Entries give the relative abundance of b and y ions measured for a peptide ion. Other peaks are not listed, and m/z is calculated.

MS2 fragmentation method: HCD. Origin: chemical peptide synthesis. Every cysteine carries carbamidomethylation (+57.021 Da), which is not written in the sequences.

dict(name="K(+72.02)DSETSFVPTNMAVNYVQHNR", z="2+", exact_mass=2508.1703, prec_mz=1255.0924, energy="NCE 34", data={175.119: (0.06, "y1"), 289.162: (0.09, "y2"), 316.150: (0.21, "b2"), 403.182: (0.17, "b3"), 426.221: (0.12, "y3"), 554.279: (0.09, "y4"), 816.411: (0.08, "y6"), 930.454: (0.16, "y7"), 1029.522: (0.11, "y8"), 1100.560: (0.06, "y9"), 1231.600: (0.08, "y10"), 1446.691: (0.07, "y12"), 1543.743: (1.00, "y13"), 1642.812: (0.12, "y14")})

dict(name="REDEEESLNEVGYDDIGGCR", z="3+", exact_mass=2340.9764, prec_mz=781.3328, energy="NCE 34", data={175.119: (0.18, "y1"), 286.151: (0.01, "b2"), 335.150: (0.03, "y2"), 392.171: (0.05, "y3"), 401.178: (0.07, "b3"), 438.173: (0.02, "b7^2+"), 449.193: (0.29, "y4"), 530.221: (0.06, "b4"), 551.736: (0.02, "b9^2+"), 562.277: (0.32, "y5"), 616.257: (0.23, "b10^2+"), 659.263: (0.13, "b5"), 677.304: (0.26, "y6"), 788.306: (0.20, "b6"), 792.331: (0.26, "y7"), 875.338: (0.31, "b7"), 955.394: (0.20, "y8"), 971.410: (0.03, "y17^2+"), 988.422: (0.29, "b8"), 1012.415: (1.00, "y9"), 1102.465: (0.22, "b9"), 1111.484: (0.19, "y10"), 1231.507: (0.40, "b10"), 1240.526: (0.05, "y11"), 1330.576: (0.05, "b11"), 1354.569: (0.05, "y12"), 1387.597: (0.07, "b12"), 1780.714: (0.02, "b15")})

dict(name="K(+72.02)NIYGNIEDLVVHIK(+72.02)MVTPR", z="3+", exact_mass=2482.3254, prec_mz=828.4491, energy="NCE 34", data={175.119: (0.36, "y1"), 272.172: (0.21, "y2"), 302.168: (0.23, "y5^2+"), 315.166: (1.00, "b2"), 373.219: (0.08, "y3"), 428.250: (0.47, "b3"), 603.328: (0.14, "y5"), 740.421: (0.10, "y12^2+"), 803.444: (0.32, "y6"), 861.485: (0.12, "y14^2+"), 916.528: (0.35, "y7"), 947.017: (0.27, "y16^2+"), 1028.548: (0.23, "y17^2+"), 1053.587: (0.84, "y8"), 1085.090: (0.11, "y18^2+"), 1152.656: (0.66, "y9"), 1251.724: (0.34, "y10"), 1479.835: (0.13, "y12"), 1608.878: (0.17, "y13")})

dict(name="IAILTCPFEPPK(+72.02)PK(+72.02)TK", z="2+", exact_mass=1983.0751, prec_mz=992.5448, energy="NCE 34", data={147.113: (0.07, "y1"), 185.128: (0.22, "b2"), 248.160: (0.02, "y2"), 298.213: (0.23, "b3"), 411.297: (0.02, "b4"), 448.277: (0.02, "y3"), 545.329: (0.48, "y4"), 745.445: (0.05, "y5"), 842.498: (0.11, "y6"), 939.551: (1.00, "y7"), 1068.594: (0.05, "y8"), 1215.662: (0.03, "y9"), 1312.715: (0.31, "y10")})

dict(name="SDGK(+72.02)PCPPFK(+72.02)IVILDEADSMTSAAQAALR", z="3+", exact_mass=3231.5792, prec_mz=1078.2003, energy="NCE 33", data={175.119: (0.67, "y1"), 288.203: (0.13, "y2"), 359.240: (0.12, "y3"), 430.277: (0.19, "y4"), 460.204: (0.67, "b4"), 557.257: (0.19, "b5"), 558.336: (0.18, "y5"), 629.373: (0.35, "y6"), 629.792: (0.67, "b10^2+"), 700.410: (0.28, "y7"), 787.442: (0.36, "y8"), 888.490: (0.62, "y9"), 1019.530: (0.20, "y10"), 1106.562: (0.34, "y11"), 1221.589: (0.46, "y12"), 1292.626: (1.00, "y13"), 1421.669: (0.09, "y14"), 1649.780: (0.08, "y16")})

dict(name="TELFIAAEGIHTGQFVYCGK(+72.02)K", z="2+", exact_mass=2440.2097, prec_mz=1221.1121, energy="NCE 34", data={147.113: (0.12, "y1"), 231.098: (0.84, "b2"), 344.182: (1.00, "b3"), 347.229: (0.15, "y2"), 404.250: (0.23, "y3"), 491.250: (0.30, "b4"), 604.334: (0.07, "b5"), 698.838: (0.09, "y11^2+"), 727.344: (0.09, "y5")})

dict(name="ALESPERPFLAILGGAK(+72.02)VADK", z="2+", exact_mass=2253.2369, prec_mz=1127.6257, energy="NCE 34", data={147.113: (0.51, "y1"), 185.128: (0.25, "b2"), 262.140: (0.63, "y2"), 314.171: (0.13, "b3"), 333.177: (1.00, "y3"), 401.203: (0.05, "b4"), 432.245: (0.69, "y4"), 570.806: (0.04, "b10^2+"), 606.325: (0.21, "b11^2+"), 632.361: (0.29, "y5"), 662.867: (0.06, "b12^2+"), 703.398: (0.09, "y6"), 760.420: (0.07, "y7"), 776.430: (0.05, "b15^2+"), 783.400: (0.20, "b7"), 814.480: (0.06, "y15^2+"), 817.441: (0.31, "y8"), 930.525: (0.14, "y9"), 1027.521: (0.05, "b9"), 1043.609: (0.08, "y10"), 1114.647: (0.07, "y11"), 1140.605: (0.10, "b10"), 1211.642: (0.34, "b11"), 1324.726: (0.33, "b12"), 1437.810: (0.24, "b13"), 1471.852: (0.05, "y14"), 1494.832: (0.14, "b14"), 1551.853: (0.14, "b15"), 1622.890: (0.27, "b16"), 1823.006: (0.08, "b17")})